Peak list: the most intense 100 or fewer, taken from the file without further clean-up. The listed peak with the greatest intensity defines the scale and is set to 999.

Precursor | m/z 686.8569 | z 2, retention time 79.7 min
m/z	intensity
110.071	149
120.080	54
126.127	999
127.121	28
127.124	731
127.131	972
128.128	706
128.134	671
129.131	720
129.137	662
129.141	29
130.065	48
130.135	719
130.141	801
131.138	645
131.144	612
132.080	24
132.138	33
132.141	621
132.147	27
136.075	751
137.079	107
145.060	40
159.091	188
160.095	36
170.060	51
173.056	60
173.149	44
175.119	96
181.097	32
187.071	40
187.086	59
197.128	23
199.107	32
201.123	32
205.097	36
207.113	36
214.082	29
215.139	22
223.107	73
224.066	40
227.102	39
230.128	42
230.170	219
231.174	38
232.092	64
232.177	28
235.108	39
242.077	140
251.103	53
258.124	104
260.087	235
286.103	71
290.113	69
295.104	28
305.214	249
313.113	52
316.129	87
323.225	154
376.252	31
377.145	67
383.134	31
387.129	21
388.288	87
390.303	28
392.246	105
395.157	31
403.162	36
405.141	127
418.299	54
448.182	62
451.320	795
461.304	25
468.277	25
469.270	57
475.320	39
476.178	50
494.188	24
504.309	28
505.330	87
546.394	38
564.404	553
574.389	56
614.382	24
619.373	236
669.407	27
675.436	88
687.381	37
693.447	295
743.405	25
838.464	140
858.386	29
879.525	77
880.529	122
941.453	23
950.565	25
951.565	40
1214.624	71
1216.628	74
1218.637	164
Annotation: 451.320 (y1) | 564.404 (y2) | 693.447 (y3) | 879.525 (y4) | 950.565 (y5) | 173.056 (b2) | 260.087 (b3) | 494.188 (b5) | 546.394 (y2-H2O) | 675.436 (y3-H2O) | 242.077 (b3-H2O) | 405.141 (b4-H2O) | 476.178 (b5-H2O) | 145.060 (a2) | 232.092 (a3) | 207.113 (internal-YA-CO) | 223.107 (internal-SY-CO) | 230.128 (internal-AW-CO) | 235.108 (internal-YA) | 251.103 (internal-SY) | 258.124 (internal-AW) | 316.129 (internal-WE) | 136.075 (imm(Y)) | 159.091 (imm(W)) | 305.214 (intact tag) | 126.127 (tag reporter) | 127.121 (tag reporter) | 127.124 (tag reporter) | 127.131 (tag reporter) | 128.128 (tag reporter) | 128.134 (tag reporter) | 129.131 (tag reporter) | 129.137 (tag reporter) | 129.141 (tag reporter) | 130.135 (tag reporter) | 130.141 (tag reporter) | 131.138 (tag reporter) | 131.144 (tag reporter) | 132.138 (tag reporter) | 132.141 (tag reporter) | 132.147 (tag reporter) | 137.079 (imm(Y) M+1) | 160.095 (imm(W) M+1)
Hits:
1) DGSYAWEIK[+304.2071], 99%
PTMs: a TMTpro tag on K9
Calculated monoisotopic mass: 1371.6995 Da
Share of listed intensity explained: 80%
Bond coverage: 7 of 8
From protein: LRP chaperone MESD (Mesd, Q9ERE7)
Position in protein: 154-162
Organism: Mus musculus
Observed mass: 1371.699 Da

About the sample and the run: The sample comes from Mus musculus. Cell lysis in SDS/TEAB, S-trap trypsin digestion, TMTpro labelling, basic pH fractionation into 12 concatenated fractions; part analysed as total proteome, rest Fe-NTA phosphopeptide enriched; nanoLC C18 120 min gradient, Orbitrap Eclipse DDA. Conditions of this sample: material: chondrocytes; extract: total protein (unenriched); fraction: 07. The proteins underwent trypsin digestion.